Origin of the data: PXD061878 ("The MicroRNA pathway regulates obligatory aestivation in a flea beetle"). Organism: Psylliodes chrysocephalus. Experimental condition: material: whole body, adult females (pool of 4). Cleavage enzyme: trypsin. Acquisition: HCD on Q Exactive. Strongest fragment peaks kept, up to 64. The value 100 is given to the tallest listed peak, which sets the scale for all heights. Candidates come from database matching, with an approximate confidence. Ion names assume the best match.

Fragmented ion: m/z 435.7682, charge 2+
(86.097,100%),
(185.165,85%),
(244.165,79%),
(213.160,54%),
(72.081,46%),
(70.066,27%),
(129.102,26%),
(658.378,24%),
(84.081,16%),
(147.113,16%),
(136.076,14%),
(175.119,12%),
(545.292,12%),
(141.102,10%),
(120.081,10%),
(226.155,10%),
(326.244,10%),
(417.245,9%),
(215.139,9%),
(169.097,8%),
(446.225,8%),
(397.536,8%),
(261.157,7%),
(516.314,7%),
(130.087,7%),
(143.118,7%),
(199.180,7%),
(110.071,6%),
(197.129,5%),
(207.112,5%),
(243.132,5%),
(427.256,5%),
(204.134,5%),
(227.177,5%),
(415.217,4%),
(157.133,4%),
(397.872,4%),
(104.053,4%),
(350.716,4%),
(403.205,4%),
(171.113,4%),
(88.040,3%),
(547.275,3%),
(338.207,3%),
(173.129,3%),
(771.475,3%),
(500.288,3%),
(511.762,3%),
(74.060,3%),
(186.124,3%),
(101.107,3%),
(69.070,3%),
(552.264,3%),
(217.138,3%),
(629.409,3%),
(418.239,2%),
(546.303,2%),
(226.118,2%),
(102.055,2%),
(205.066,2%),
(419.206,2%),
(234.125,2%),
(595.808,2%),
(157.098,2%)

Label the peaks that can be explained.
70.066 -> imm. P; 72.081 -> imm. V; 84.081 -> imm. K-NH3; 86.097 -> imm. L/I; 88.040 -> imm. D; 101.107 -> imm. K; 129.102 -> y1-H2O; 130.087 -> y1-NH3; 147.113 -> y1; 185.165 -> a2; 199.180 -> int. LL-CO; 213.160 -> b2; 226.155 -> y2-H2O; 227.177 -> int. LL; 244.165 -> y2; 326.244 -> b3; 415.217 -> int. LVSD; 427.256 -> prec-NH3++; 446.225 -> y4; 545.292 -> y5; 658.378 -> y6

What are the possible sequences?
VLLVSDPK
Certainty: 99%

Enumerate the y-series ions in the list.
y1, y2, y4, y5 and y6.

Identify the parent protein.
Insulin-degrading enzyme (PSYICH_LOCUS4806, A0A9P0CLR2), residues 81 to 88.